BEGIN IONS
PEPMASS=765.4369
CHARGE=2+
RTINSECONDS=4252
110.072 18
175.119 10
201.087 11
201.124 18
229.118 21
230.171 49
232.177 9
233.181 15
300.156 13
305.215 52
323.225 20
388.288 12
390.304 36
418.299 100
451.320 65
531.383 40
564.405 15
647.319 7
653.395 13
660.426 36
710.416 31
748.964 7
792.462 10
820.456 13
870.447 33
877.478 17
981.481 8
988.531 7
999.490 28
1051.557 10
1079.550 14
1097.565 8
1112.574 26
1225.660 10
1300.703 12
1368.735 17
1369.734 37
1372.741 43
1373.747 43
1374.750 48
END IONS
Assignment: [TMTpro]-LIEC[Carbamidomethyl]GW[Oxidation]K[TMTpro], 0.90
PTMs: a TMTpro tag on the N-terminus, carbamidomethylation on C4, oxidation on W6 and a TMTpro tag on K7 | Formula: C57[13C]14H114N12[15N]4O18S | Calculated monoisotopic mass: 1528.8569 Da | Error: +1.5 ppm | Matched intensity: 54% | Bonds covered: 6 of 6 | Observed mass: 1528.859 Da | Stretches of unproven order: none
Fragment assignments:
y1 451.320
y2 653.395
y3 710.416
y4 870.447
y5 999.490
y6 1112.574
b1 418.299
b2 531.383
b3 660.426
b4 820.456
b5 877.478
b6 1079.550
y5-H2O 981.481
a1 390.304
a4 792.462
a6 1051.557
tag ion 305.215

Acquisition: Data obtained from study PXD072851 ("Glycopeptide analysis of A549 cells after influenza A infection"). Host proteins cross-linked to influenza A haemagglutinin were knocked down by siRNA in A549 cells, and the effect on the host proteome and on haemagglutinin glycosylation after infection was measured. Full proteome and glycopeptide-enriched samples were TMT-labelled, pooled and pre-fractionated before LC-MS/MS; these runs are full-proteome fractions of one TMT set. Sample details: organism: Homo sapiens; influenza A virus; strain: A549; material: cells; fraction: F14. Peptides were generated by digestion with trypsin. Precursor fragmentation: HCD.